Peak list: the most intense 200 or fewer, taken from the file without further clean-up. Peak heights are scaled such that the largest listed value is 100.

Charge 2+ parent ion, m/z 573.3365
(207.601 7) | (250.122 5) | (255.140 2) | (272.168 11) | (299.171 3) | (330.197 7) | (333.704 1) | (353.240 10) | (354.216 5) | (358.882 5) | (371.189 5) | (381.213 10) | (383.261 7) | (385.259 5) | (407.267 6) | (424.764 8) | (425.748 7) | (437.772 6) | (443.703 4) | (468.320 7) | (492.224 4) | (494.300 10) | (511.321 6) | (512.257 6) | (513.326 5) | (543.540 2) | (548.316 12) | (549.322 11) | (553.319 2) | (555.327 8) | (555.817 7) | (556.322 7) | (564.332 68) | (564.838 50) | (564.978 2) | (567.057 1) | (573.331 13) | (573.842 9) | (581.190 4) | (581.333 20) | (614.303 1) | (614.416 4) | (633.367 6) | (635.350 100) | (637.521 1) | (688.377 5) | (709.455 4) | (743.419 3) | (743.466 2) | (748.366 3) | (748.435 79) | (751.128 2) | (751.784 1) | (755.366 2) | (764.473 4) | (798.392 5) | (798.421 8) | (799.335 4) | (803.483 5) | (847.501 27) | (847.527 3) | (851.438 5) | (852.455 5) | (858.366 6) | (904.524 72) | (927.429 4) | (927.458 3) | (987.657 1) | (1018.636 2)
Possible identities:
1. QLGVLSYIPR (very strong, 99%)
PTMs: none; Molecular formula: C53H88N14O14; Theoretical neutral mass: 1144.6604 Da; Precursor mass error: -1.7 ppm; Order not shown by the fragments: Q1-L2, P9-R10
Marked peaks:
ion	m/z
y2	272.17
b3	299.17
b4-NH3	381.21
y3	385.26
b5-NH3	494.30
b5	511.32
y4	548.32
precursor-H2O++	564.33
precursor-H2O++ iso1	564.84
b6-NH3	581.33
y5	635.35
y6	748.44
y7	847.50
y8	904.52

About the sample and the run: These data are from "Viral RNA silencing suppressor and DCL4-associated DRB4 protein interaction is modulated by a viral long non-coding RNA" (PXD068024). The sample material stems from Nicotiana benthamiana. The study searches for host protein partners of the beet necrotic yellow vein virus silencing suppressor p14 in Nicotiana benthamiana leaves. Partners were captured by anti-Flag immunoprecipitation of transiently expressed Flag-p14 (against untagged p14) and by TurboID proximity labelling of TurboID-EYFP-p14 (against TurboID-EYFP), three biological replicates per construct, followed by LC-MS/MS. Sample details: material: leaf; treatment: TurboID-EYFP-p14 (bait); extract: streptavidin enrichment of biotinylated proteins; dose: 200 µM biotin; time: 40 h post-infiltration plus 6 h biotin; method: timsTOF Pro 2, DDA. Protein digestion was performed with trypsin.